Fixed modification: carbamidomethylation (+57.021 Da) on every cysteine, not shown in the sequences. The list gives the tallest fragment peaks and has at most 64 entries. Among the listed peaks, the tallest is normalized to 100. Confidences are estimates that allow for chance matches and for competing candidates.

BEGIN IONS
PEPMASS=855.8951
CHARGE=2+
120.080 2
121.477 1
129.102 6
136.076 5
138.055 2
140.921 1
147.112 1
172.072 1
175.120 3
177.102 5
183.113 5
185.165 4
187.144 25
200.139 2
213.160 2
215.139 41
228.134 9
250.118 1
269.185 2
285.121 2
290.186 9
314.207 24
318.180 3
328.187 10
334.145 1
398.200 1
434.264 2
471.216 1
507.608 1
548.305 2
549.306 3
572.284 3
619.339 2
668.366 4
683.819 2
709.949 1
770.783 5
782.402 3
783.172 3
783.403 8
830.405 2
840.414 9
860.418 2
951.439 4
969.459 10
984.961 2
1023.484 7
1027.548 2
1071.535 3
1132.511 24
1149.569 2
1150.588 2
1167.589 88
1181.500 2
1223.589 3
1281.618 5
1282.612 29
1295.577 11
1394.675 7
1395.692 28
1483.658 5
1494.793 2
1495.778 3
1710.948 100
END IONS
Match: INSTYYEGDFSSLSK [high]
Formula: C76H111N17O28 | Matched intensity: 19% | Cleavages seen: 9 of 14 | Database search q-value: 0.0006 | Source protein: Hypothetical lipoprotein (Fjoh_1066, A5FL25) | Residues: 110-124 | Protein's organism: Flavobacterium johnsoniae
Annotation:
- 120.08: immonium F
- 129.10: y1-18
- 136.08: immonium Y
- 147.11: y1
- 200.14: a2
- 228.13: b2
- 398.20: b4-18
- 434.26: y4
- 668.37: y6
- 783.40: y7
- 840.41: y8
- 951.44: y9-18
- 969.46: y9
- 1132.51: y10
- 1295.58: y11
- 1483.66: y13

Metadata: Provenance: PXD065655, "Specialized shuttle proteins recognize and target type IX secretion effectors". The analysed material came from Flavobacterium johnsoniae. Sample details: strain: CJ1827 (streptomycin-resistant derivative of ATCC 17061); material: cell lysate; medium: Casitone Yeast Extract (CYE); extract: anti-GFP co-immunoprecipitation after DSSO cross-linking. Digestion: trypsin. MS/MS acquired on Q Exactive Plus. Fragment m/z values are singly charged equivalents where a charge could be assigned, and as recorded otherwise.